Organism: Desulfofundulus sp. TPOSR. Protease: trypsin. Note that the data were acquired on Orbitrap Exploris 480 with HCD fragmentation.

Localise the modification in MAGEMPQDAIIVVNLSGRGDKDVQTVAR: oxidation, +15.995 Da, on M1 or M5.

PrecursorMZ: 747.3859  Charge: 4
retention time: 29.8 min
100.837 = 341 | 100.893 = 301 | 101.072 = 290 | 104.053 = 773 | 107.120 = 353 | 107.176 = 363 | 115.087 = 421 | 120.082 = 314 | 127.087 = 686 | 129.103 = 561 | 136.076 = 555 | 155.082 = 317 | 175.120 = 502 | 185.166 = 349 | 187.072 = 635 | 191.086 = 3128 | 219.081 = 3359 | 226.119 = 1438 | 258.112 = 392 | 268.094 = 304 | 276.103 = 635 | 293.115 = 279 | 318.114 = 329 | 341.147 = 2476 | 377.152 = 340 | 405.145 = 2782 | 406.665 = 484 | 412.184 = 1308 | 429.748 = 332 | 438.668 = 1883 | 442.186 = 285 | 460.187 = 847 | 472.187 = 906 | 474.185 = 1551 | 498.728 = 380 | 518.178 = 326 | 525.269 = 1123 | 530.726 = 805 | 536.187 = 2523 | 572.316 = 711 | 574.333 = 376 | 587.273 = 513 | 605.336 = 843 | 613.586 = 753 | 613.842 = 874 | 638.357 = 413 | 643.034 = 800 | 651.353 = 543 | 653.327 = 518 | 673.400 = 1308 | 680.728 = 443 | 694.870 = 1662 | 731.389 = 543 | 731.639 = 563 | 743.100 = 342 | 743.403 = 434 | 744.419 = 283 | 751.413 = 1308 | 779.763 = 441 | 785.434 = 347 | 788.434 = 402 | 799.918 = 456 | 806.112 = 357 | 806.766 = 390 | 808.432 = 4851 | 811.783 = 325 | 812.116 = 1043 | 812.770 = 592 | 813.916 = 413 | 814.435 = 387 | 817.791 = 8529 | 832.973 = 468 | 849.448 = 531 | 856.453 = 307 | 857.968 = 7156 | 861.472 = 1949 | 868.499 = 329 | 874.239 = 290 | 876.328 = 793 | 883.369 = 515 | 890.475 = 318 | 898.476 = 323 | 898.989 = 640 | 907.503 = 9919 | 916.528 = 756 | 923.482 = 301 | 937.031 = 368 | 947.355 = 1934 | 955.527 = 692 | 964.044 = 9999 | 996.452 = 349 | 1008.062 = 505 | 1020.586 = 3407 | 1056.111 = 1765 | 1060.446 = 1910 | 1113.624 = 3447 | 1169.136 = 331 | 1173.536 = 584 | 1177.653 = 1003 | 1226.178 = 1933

The answer is M1, corresponding to M(ox)AGEMPQDAIIVVNLSGRGDKDVQTVAR. Fits M1, not M5: b2 at 219.081, b4 at 405.145 and y24+++ at 861.472.

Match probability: 99%
Fragment annotation: immonium Q = 101.07, immonium M = 104.05, b2-CH4SO = 155.08, y1 = 175.12, int(GE) = 187.07, a2 = 191.09, b2 = 219.08, int(PQ) = 226.12, int(AGE) = 258.11, b3 = 276.10, int(GEM) = 318.11, b4-CH4SO = 341.15, a4 = 377.15, b4 = 405.15, int(PQDA) = 412.18, b5-CH4SO = 472.19, b5-H2O = 518.18, int(PQDAI) = 525.27, b5 = 536.19, y16+++ = 572.32, y5 = 574.33, y17+++ = 605.34, y11-H2O++ = 613.84, int(PQDAII) = 638.36, y18+++ = 643.03, y12++ = 651.35, y6 = 673.40, y19+++ = 680.73, y13++ = 694.87, precursor-CH4SO++++ = 731.39, precursor-CH4SO++++ M+1 = 731.64, y14++ = 751.41, y22+++ = 785.43, y7 = 788.43, y15-NH3++ = 799.92, y15++ = 808.43, y23+++ = 817.79, y16-NH3++ = 849.45, y16++ = 857.97, y24+++ = 861.47, b8 = 876.33, b9-CH4SO = 883.37, y17-NH3++ = 898.99, y17++ = 907.50, y8 = 916.53, y26+++ = 923.48, b9 = 947.36, y18-NH3++ = 955.53, y18++ = 964.04, b10-CH4SO = 996.45, y19++ = 1020.59, y20++ = 1056.11, b10 = 1060.45, y21++ = 1113.62, y22-NH3++ = 1169.14, b11 = 1173.54, y22++ = 1177.65, y23++ = 1226.18